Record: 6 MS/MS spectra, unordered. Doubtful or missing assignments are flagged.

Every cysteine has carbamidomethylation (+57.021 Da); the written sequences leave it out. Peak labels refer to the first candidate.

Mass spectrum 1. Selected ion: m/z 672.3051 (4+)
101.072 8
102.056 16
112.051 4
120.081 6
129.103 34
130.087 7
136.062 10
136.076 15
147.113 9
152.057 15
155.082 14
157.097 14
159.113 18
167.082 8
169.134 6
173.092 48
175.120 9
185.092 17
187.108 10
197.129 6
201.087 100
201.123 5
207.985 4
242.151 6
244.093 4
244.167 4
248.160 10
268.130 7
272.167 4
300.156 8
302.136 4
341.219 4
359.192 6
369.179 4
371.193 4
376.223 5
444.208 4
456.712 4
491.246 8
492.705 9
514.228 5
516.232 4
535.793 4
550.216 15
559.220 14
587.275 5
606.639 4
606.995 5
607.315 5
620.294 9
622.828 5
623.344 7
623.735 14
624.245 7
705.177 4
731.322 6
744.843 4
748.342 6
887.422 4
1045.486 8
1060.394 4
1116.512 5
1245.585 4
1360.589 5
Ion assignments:
101.072 → immonium Q
102.056 → immonium E
129.103 → y1-H2O
130.087 → y1-NH3
147.113 → y1
157.097 → int(PS-CO)
167.082 → int(PS-H2O)
169.134 → int(VP-CO)
173.092 → a2
185.092 → int(PS)
197.129 → int(VP)
201.087 → b2
244.093 → int(DQ)
248.160 → y2
300.156 → b3
302.136 → y5-NH3(2+)
359.192 → y3-NH3
376.223 → y3
444.208 → int(KDEA)
491.246 → y4
516.232 → int(PSTTE)
620.294 → y5
731.322 → y6-NH3
744.843 → y13-H3PO4(2+)
748.342 → y6
887.422 → y16-H3PO4(2+)
1045.486 → y9-H3PO4
1116.512 → y10-H3PO4
1360.589 → y12-H3PO4
Candidate peptides: {"AEVPSTTEATLKDEALS(ph)DQEDQTK": "99%"}
Calculated mass: 2685.1906 Da; From protein: AMP-activated protein kinase glycogen-binding domain-containing protein (NCU06247, Q7SBR0); Protein's organism: Neurospora crassa; Observed mass: 2685.191 Da; Order not fixed by the main ion series: A1-E2, P4-D18

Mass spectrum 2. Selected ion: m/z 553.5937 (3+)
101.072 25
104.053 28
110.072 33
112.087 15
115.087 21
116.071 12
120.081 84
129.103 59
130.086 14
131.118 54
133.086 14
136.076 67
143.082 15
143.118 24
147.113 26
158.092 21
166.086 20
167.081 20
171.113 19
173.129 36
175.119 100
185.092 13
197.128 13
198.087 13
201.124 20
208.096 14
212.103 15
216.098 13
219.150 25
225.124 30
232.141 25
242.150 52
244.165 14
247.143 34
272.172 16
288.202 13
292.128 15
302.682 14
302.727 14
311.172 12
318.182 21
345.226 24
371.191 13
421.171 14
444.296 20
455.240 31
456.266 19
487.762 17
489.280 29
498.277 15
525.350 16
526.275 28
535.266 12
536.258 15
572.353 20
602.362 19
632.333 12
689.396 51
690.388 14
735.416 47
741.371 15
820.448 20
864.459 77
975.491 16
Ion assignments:
101.072 → immonium Q
104.053 → immonium M
112.087 → immonium R-NH3
158.092 → y1-NH3
175.119 → y1
198.087 → int(GTG-H2O)
216.098 → int(GTG)
288.202 → y2
371.191 → b8-H3PO4(2+)
455.240 → b5-H3PO4
489.280 → y4
526.275 → b6-H3PO4
602.362 → y5
689.396 → y6
741.371 → b8-H3PO4
Candidate peptides: {"RT(ph)GTGASQMSLNSLR": "65%", "RTGT(ph)GASQMSLNSLR": "30%", "RTGTGAS(ph)QMSLNSLR": "5%"}
From protein: Triacylglycerol lipase (NCU02148, Q7SER8); Protein's organism: Neurospora crassa; Observed mass: 1657.759 Da

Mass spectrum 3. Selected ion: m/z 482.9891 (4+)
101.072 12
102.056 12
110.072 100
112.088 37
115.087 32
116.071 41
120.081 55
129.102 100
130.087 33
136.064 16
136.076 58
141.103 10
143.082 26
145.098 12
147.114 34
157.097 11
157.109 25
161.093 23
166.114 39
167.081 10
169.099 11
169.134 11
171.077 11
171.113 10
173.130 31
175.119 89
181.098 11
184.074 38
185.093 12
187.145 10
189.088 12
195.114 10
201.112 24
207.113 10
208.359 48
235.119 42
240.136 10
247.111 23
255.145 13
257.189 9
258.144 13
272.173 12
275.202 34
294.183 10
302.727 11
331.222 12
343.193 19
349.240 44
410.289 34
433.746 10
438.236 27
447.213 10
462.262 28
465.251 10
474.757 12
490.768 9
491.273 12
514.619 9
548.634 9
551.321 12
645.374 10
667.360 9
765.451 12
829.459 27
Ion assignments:
112.088 → immonium R-NH3
157.109 → y1-H2O
161.093 → a2
166.114 → y2(2+)
171.077 → b2-H2O
175.119 → y1
189.088 → b2
331.222 → y2
343.193 → y6(2+)
474.757 → b10-H3PO4(2+)
490.768 → y9(2+)
667.360 → b7-H2O
Candidate peptides: {"STTAARPPS(ph)PPTPAADRR": "75%", "STT(ph)AARPPSPPTPAADRR": "10%"}
Observed mass: 1927.927 Da

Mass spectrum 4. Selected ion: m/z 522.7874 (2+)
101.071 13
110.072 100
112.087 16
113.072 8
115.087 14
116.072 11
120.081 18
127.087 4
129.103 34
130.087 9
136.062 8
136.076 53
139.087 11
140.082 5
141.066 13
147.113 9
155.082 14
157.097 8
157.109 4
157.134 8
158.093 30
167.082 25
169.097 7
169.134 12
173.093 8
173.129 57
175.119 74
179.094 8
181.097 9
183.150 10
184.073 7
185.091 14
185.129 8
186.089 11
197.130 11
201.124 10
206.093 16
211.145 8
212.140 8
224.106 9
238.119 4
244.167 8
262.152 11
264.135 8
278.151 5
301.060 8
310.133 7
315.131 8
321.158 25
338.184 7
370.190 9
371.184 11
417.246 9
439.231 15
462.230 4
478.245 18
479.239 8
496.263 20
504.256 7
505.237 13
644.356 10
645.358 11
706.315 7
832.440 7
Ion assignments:
101.071 → immonium Q
129.103 → y1-H2O
130.087 → y1-NH3
147.113 → y1
173.129 → a2
201.124 → b2
417.246 → y4
Candidate peptides: {"TVNAEIAQAK": "70%"}
Observed mass: 1043.560 Da

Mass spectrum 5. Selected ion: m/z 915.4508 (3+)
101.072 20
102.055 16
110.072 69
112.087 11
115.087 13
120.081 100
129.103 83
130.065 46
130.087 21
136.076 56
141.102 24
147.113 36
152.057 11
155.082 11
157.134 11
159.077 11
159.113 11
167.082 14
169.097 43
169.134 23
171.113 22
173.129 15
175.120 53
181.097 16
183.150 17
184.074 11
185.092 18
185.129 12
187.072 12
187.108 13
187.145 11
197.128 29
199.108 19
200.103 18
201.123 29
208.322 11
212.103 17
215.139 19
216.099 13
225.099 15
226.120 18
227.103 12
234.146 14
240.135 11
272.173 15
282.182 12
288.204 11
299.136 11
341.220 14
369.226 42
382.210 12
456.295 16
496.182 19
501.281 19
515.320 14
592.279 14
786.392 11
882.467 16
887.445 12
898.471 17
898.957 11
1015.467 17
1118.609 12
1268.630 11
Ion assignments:
110.072 → immonium H
112.087 → immonium R-NH3
120.081 → immonium F
159.113 → a2
169.097 → b2-H2O
175.120 → y1
187.108 → b2
282.182 → int(PAL)
456.295 → y4
592.279 → b11(2+)
1015.467 → b9
Candidate peptides: {"SVHDRDSAFPALPTPTTASVAS(ph)PLAR": "20%", "SVHDRDSAFPALPTPTTAS(ph)VASPLAR": "20%", "SVHDRDSAFPALPT(ph)PTTASVASPLAR": "10%", "SVHDRDSAFPALPTPTT(ph)ASVASPLAR": "5%"}
Observed mass: 2743.331 Da

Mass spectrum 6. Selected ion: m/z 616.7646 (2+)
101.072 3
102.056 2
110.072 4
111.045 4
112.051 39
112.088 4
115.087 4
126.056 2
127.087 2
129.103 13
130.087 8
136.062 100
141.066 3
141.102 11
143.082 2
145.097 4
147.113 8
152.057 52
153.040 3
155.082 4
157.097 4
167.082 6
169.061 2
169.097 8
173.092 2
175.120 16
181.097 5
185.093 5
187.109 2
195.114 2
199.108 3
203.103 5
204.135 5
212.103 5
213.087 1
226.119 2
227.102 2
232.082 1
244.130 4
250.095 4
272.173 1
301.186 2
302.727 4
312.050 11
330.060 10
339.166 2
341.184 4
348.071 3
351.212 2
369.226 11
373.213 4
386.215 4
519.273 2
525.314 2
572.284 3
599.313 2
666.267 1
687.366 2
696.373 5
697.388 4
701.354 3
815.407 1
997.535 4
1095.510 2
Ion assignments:
102.056 → immonium E
129.103 → y1-H2O
130.087 → y1-NH3
147.113 → y1
185.093 → b2-H3PO4
187.109 → y2-NH3
204.135 → y2
Candidate peptides: {"TT(ph)PNGSVYEGK": "40%", "TTPNGS(ph)VYEGK": "35%", "TTPNGSVY(ph)EGK": "10%"}
From protein: VASt domain-containing protein (NCU06999, V5IMX1); Protein's organism: Neurospora crassa; Observed mass: 1231.515 Da

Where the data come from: Source species: Neurospora crassa. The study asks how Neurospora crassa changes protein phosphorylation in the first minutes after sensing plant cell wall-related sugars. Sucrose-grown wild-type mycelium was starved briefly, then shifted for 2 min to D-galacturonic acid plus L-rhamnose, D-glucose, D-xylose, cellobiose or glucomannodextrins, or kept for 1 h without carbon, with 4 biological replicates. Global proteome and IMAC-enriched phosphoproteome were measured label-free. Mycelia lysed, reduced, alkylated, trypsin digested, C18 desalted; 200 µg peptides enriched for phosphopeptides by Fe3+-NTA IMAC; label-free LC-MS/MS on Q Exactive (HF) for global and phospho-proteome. Digested with trypsin.